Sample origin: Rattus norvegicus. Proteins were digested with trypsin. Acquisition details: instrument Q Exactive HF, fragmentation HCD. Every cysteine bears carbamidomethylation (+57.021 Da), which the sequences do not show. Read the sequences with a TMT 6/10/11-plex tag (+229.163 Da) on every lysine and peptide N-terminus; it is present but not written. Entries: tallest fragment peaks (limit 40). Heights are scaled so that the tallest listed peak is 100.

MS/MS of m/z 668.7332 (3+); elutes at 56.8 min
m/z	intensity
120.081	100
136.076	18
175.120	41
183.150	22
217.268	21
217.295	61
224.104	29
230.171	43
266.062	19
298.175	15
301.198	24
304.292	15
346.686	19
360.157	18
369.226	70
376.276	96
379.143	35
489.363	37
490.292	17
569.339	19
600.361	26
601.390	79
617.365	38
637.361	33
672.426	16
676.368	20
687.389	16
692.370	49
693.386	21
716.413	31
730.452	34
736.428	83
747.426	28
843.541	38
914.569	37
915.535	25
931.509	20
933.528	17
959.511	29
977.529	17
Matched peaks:
120.08 → immonium F
175.12 → y1
230.17 → cleaved tag
490.29 → b2
617.37 → y5
637.36 → b3
730.45 → y6
736.43 → b4
843.54 → y7
914.57 → y8
959.51 → b7-H2O
977.53 → b7
Possible identities:
1. M(+15.99)IFVPGSIALLTVLER: 99%
Mods: oxidation on M1; Calculated mass: 2003.1692 Da; Precursor error: +4.3 ppm; Explained intensity: 37%; Bond coverage: 9 of 15; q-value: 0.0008; Order taken from the database: M1-I2, P5-S7, T12-E15